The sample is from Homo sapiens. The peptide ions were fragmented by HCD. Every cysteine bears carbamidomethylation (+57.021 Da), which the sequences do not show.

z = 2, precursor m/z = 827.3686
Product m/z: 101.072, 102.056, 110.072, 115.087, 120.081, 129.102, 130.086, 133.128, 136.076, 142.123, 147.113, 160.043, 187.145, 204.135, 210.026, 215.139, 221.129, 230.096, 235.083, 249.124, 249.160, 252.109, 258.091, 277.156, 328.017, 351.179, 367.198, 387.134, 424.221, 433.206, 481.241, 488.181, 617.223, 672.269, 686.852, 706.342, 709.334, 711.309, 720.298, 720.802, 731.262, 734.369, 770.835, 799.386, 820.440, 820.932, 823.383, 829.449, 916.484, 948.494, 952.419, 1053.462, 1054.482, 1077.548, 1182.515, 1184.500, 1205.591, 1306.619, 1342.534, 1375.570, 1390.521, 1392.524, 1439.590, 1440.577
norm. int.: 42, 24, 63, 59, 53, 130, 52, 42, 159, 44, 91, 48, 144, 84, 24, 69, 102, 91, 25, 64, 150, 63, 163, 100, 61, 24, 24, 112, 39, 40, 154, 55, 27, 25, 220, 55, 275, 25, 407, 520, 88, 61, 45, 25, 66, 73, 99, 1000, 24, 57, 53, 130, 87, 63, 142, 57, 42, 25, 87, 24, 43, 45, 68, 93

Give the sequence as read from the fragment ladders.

Precursor record: m/z 827.3686 | charge 2+ | neutral mass 1652.723 Da.

y series, reading in from the C-terminus, initial value water plus a proton (19.018):
y1 147.113: +128.095 = K
y2 204.135: +57.022 = G
y3 367.198: +163.063 = Y
y4 424.221: +57.023 = G
y5 481.241: +57.020 = G
y7 709.334: +228.093 = perhaps D + L/I, or E + V, or M + P, or N + N (order unknown)
y8 823.383: +114.049 = N
y9 952.419: +129.036 = E
y10 1053.462: +101.043 = T
y11 1182.515: +129.053 = E
y12 1342.534: +160.019 = C(+57.02)
y13 1439.590: +97.056 = P
The whole peptide (MH+) lies 214.14 above the last y ion, matching perhaps L/I + T (order unknown)

So far the sequence reads <gap 214.14>PCETEN<gap 228.093>GGYGK, with masses in place of the unread parts.

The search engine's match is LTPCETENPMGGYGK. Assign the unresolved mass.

214.14 = LT (calculated 214.132)
228.093 = PM (calculated 228.093)
The peptide's calculated mass is 1652.717 Da.

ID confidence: 0.99
Marked peaks: 720.802 [y13(2+)+i], 720.298 [y13(2+)], 709.334 [y7], 136.076 [Y immonium], 481.241 [y5], 187.145 [a2], 1182.515 [y11], 129.102 [y1-H2O], 1053.462 [y10], 387.134 [PCE internal], 823.383 [y8], 147.113 [y1], 731.262 [PCETEN internal], 1342.534 [y12], 204.135 [y2], 215.139 [b2], 1439.590 [y13], 488.181 [TPCE internal], 952.419 [y9], 130.086 [y1-NH3], 770.835 [y14(2+)], 424.221 [y4], 617.223 [PCETE internal], 102.056 [E immonium], 367.198 [y3]